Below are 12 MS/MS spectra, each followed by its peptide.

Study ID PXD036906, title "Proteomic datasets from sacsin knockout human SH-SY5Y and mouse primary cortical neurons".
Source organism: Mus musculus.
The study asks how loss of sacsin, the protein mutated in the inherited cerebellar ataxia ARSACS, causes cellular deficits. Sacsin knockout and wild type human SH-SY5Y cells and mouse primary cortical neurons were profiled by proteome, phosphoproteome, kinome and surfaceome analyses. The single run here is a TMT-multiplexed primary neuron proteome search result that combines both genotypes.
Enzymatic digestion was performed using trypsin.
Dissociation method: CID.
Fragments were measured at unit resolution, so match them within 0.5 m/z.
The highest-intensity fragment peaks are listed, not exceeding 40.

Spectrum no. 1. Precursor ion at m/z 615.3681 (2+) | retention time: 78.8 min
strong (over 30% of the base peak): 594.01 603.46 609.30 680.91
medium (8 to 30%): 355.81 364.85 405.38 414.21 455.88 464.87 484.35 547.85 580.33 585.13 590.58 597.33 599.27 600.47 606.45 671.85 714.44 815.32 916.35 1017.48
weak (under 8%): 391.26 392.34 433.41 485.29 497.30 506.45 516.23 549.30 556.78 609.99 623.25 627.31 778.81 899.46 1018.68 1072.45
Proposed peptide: [TMT6plex]-TFATFGK[TMT6plex]
Estimated confidence: strong
Explained peaks: 433.41 (y2); 580.33 (y3); 899.46 (y6); 549.30 (b3); 606.45 (precursor-H2O++)

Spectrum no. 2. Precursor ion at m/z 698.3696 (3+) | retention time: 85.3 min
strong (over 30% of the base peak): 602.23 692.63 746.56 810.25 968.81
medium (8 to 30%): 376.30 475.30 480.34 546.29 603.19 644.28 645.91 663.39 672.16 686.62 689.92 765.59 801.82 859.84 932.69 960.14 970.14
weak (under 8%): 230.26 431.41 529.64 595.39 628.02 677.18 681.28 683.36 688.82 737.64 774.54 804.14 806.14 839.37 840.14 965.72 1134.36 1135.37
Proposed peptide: [TMT6plex]-WADK[TMT6plex]PSGSPSFWNR
Estimated confidence: very strong
Explained peaks: 475.30 (y3); 806.14 (y6); 1134.36 (y10); 746.56 (y11++); 804.14 (y12++); 839.37 (y13++); 602.23 (b3); 480.34 (b4++); 644.28 (b8++); 810.25 (b11++); 960.14 (b13++); 603.19 (b3 isotope)

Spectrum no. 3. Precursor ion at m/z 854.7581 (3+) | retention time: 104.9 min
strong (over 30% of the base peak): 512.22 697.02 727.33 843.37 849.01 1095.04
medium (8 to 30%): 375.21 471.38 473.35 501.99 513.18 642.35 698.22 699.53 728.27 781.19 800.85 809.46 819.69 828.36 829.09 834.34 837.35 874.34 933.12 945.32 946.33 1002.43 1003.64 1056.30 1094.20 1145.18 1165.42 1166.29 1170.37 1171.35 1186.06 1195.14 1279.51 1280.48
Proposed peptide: [TMT6plex]-GPETLFAGYNLNDNEWHTVR
Estimated confidence: very strong
Explained peaks: 375.21 (y3); 512.22 (y4); 698.22 (y5); 471.38 (y7++); 1056.30 (y8); 1170.37 (y9); 642.35 (y10++); 699.53 (y11++); 781.19 (y12++); 809.46 (y13++); 727.33 (b5); 874.34 (b6); 945.32 (b7); 1002.43 (b8); 1165.42 (b9); 1279.51 (b10); 697.02 (b11++); 933.12 (b15++); 1145.18 (b18++); 849.01 (precursor-H2O+++); 728.27 (b5 isotope); 946.33 (b7 isotope); 1171.35 (y9 isotope)

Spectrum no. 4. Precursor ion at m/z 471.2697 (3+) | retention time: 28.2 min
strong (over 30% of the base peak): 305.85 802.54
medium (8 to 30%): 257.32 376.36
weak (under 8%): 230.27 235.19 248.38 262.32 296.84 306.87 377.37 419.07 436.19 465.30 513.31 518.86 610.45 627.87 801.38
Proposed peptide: [TMT6plex]-EVTQDPHK[TMT6plex]
Estimated confidence: strong
Explained peaks: 376.36 (y1); 513.31 (y2); 257.32 (y2++); 305.85 (y3++); 802.54 (b5); 465.30 (precursor-H2O+++); 377.37 (y1 isotope)

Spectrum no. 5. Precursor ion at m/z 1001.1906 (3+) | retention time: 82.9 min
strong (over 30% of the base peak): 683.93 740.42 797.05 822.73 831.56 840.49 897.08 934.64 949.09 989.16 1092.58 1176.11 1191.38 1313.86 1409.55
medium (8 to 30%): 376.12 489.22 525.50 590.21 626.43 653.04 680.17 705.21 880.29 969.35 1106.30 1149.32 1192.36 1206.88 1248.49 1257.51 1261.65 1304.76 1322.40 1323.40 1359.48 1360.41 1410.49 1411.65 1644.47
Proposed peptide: [TMT6plex]-AAIVHNVDSDDLISMGSNDIDTLK[TMT6plex]
Estimated confidence: very strong
Explained peaks: 376.12 (y1); 489.22 (y2); 590.21 (y3); 705.21 (y4); 1191.38 (y9); 1322.40 (y10); 1409.55 (y11); 525.50 (b8++); 626.43 (b10++); 683.93 (b11++); 740.42 (b12++); 797.05 (b13++); 840.49 (b14++); 934.64 (b16++); 1092.58 (b19++); 1149.32 (b20++); 1206.88 (b21++); 1257.51 (b22++); 1313.86 (b23++); 831.56 (b14-H2O++); 897.08 (b15-H2O++); 969.35 (b17-NH3++ or b17-H2O++); 1248.49 (b22-NH3++ or b22-H2O++); 1192.36 (y9 isotope); 1323.40 (y10 isotope); 1410.49 (y11 isotope)

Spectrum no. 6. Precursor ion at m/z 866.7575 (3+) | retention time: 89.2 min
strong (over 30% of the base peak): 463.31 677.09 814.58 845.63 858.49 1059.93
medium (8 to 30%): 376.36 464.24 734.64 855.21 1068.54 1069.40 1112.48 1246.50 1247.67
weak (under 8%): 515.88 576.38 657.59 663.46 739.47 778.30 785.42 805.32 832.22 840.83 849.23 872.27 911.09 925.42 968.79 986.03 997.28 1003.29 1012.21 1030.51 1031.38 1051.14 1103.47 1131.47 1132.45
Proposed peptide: [TMT6plex]-QSDENNLTDPGGSEFDSISK[TMT6plex]
Estimated confidence: strong
Explained peaks: 376.36 (y1); 463.31 (y2); 576.38 (y3); 663.46 (y4); 778.30 (y5); 925.42 (y6); 677.09 (y11++); 734.64 (y12++); 1030.51 (b7); 1131.47 (b8); 1246.50 (b9); 911.09 (b15++); 1068.54 (b18++ or y18-H2O++); 464.24 (y2 isotope); 1031.38 (b7 isotope); 1132.45 (b8 isotope); 1247.67 (b9 isotope)

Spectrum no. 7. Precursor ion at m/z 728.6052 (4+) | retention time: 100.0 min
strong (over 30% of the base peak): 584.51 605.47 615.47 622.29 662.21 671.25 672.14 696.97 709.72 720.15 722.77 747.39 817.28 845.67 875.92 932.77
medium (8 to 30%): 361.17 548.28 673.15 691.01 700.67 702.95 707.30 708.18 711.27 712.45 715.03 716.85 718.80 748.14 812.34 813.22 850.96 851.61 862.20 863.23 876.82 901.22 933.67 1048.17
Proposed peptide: [TMT6plex]-YDTDHLHPDLWQIFDNPVDWR
Estimated confidence: strong
Explained peaks: 361.17 (y2); 672.14 (y5); 662.21 (b9++); 718.80 (b10++); 812.34 (b11++); 875.92 (b12++); 584.51 (b12+++); 932.77 (b13++); 622.29 (b13+++); 671.25 (b14+++); 747.39 (b16+++); 709.72 (b15+++ or b10-H2O++); 901.22 (y14++ or y7); 673.15 (y5 isotope)

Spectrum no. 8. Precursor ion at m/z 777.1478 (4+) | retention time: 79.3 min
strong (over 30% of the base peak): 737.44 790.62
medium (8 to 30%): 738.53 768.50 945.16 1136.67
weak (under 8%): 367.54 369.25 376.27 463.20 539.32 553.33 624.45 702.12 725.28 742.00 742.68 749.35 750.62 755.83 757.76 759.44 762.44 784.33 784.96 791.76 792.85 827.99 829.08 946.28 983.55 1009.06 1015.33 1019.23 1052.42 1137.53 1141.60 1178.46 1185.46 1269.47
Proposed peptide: [TMT6plex]-LPLALPPASQGC[Carbamidomethyl]SSGGSGSSAGGSGNPRPPR
Estimated confidence: strong
Explained peaks: 749.35 (y17++); 945.16 (y21++); 1009.06 (y22++); 1052.42 (y23++); 1136.67 (y25++); 790.62 (y26+++); 624.45 (b4); 737.44 (b5); 738.53 (b5 isotope)

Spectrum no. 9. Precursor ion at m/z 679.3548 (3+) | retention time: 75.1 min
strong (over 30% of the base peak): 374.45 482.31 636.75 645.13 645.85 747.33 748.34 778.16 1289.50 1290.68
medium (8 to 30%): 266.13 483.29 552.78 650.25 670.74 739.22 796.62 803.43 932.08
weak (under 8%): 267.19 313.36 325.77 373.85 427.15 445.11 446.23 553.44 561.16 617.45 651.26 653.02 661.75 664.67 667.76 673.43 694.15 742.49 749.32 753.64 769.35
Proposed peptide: [Acetyl]-SDSLDNEEK[TMT6plex]PPAPPLR
Estimated confidence: very strong
Explained peaks: 482.31 (y4); 650.25 (y6); 325.77 (y6++); 747.33 (y7); 374.45 (y7++); 552.78 (y8++); 617.45 (y9++); 739.22 (y11++); 796.62 (y12++); 445.11 (b4); 803.43 (b7); 1289.50 (b9); 645.13 (b9++); 742.49 (b11++); 778.16 (b12++); 427.15 (b4-H2O); 483.29 (y4 isotope); 651.26 (y6 isotope); 748.34 (y7 isotope); 1290.68 (b9 isotope)

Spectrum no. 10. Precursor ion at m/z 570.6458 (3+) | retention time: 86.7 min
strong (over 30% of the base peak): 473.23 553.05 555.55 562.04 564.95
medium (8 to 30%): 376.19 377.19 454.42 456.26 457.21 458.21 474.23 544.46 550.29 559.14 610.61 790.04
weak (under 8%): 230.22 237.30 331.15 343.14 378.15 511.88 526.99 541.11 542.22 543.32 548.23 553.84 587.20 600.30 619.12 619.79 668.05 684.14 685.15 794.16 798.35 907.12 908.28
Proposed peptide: [TMT6plex]-GSYWAIDTNPK[TMT6plex]
Estimated confidence: strong
Explained peaks: 376.19 (y1); 473.23 (y2); 237.30 (y2++); 794.16 (b5); 454.42 (b6++); 511.88 (b7++); 562.04 (b8++); 619.12 (b9++); 456.26 (y2-NH3); 553.05 (b8-H2O++); 610.61 (b9-H2O++ or b9-NH3++); 564.95 (precursor-H2O+++); 474.23 (y2 isotope)

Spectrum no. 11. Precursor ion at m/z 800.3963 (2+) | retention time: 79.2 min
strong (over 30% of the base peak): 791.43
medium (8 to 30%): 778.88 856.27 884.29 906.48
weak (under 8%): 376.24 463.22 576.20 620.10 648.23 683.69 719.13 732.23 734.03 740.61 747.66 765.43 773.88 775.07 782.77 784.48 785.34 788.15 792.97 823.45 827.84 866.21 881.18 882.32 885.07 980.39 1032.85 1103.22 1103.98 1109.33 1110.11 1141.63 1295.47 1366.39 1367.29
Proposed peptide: [TMT6plex]-LNYVFNEGEANT
Estimated confidence: very strong
Explained peaks: 881.18 (y8); 719.13 (b4); 866.21 (b5); 980.39 (b6); 1109.33 (b7); 1295.47 (b9); 1366.39 (b10); 791.43 (precursor-H2O++); 882.32 (y8 isotope); 1367.29 (b10 isotope)

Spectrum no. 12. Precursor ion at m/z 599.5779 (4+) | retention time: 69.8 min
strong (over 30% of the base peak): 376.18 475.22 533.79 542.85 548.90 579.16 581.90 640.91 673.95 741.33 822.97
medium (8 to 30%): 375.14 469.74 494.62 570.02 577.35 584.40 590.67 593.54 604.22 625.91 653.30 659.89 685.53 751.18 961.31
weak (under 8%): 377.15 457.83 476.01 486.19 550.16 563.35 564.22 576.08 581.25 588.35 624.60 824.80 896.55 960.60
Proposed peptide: [TMT6plex]-ATHPIPAAC[Carbamidomethyl]GIYYFEVK[TMT6plex]
Estimated confidence: very strong
Explained peaks: 376.18 (y1); 475.22 (y2); 604.22 (y3); 751.18 (y4); 457.83 (y5++); 624.60 (y8++); 375.14 (b5++); 494.62 (b8++); 659.89 (b11++); 741.33 (b12++); 822.97 (b13++); 961.31 (b15++); 377.15 (y1 isotope)